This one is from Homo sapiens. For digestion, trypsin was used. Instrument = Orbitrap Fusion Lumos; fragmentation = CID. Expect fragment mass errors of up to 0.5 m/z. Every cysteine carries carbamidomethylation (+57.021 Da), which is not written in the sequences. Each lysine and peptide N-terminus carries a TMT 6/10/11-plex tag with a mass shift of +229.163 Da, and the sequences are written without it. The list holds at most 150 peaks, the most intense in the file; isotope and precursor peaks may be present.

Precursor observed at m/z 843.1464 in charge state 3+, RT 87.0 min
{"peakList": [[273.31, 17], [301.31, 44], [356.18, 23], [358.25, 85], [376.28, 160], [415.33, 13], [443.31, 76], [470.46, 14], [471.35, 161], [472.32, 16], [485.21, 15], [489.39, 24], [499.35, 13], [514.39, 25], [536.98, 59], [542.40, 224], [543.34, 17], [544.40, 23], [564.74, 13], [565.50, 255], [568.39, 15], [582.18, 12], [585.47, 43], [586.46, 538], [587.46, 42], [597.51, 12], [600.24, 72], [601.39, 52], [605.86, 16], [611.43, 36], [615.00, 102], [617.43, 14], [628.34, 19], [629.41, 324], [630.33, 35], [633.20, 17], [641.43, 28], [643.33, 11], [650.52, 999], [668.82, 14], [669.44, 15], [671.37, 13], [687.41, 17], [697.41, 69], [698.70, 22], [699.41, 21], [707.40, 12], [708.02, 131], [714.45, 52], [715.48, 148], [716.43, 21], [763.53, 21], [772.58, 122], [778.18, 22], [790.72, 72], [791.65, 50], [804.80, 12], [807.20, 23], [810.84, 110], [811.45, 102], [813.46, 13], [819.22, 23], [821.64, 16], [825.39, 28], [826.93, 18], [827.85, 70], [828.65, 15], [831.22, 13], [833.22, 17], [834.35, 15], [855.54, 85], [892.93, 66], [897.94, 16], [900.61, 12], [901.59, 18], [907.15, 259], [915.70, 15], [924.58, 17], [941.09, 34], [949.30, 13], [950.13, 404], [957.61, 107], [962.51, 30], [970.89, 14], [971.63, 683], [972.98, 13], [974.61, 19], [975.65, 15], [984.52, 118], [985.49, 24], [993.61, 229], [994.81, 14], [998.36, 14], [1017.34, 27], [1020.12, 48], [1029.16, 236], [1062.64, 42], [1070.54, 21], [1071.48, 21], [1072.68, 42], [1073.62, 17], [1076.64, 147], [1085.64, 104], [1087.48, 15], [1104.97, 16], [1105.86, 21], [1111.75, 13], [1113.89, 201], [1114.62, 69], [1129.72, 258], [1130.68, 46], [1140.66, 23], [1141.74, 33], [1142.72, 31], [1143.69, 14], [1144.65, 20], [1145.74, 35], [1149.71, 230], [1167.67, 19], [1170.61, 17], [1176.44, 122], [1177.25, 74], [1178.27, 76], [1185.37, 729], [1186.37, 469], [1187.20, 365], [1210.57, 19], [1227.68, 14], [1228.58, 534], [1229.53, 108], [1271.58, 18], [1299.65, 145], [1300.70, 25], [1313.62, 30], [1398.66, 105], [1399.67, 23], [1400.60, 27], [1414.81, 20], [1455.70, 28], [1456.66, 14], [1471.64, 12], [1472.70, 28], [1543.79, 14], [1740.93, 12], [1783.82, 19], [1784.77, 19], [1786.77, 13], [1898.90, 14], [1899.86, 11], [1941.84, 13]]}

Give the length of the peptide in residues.
The peptide has 18 residues.

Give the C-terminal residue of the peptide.
Lysine, K.

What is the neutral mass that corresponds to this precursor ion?
That works out to 2526.417 Da: (m/z − 1.00728) × 3.

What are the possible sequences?
AGLASPEEEDAVGKEPLK
Reliability: secure

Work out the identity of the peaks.
301.31 b1
358.25 b2 or y1-H2O
376.28 y1
443.31 a3
471.35 b3
472.32 b3 isotope
489.39 y2
514.39 a4
536.98 y5++
542.40 b4
543.34 b4 isotope
565.50 y6++
586.46 y3
587.46 y3 isotope
611.43 b5-H2O
615.00 b10++ or y7++
629.41 b5
630.33 b5 isotope
650.52 b11++
697.41 y4-H2O
708.02 y9++
715.48 y4
716.43 y4 isotope
763.53 y10-H2O++
772.58 y10++
855.54 b7
907.15 b14++
941.09 y13-H2O++
950.13 y13++
962.51 b15-H2O++
971.63 b15++
984.52 b8
985.49 b8 isotope
993.61 y14++
1029.16 y15++
1072.68 y5
1073.62 y5 isotope
1076.64 b17++ or y16-H2O++
1085.64 y16++
1113.89 y17++
1129.72 y6
1130.68 y6 isotope
1228.58 b10
1229.53 b10 isotope
1299.65 b11
1300.70 b11 isotope
1398.66 b12
1399.67 b12 isotope
1414.81 y9
1455.70 b13
1456.66 b13 isotope

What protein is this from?
Protein timeless homolog (TIMELESS, Q9UNS1), residues 1145 to 1162.

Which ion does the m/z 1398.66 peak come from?
The ion at m/z 1398.66 is b12, corresponding to the first 12 residues (AGLASPEEEDAV), charge 1+.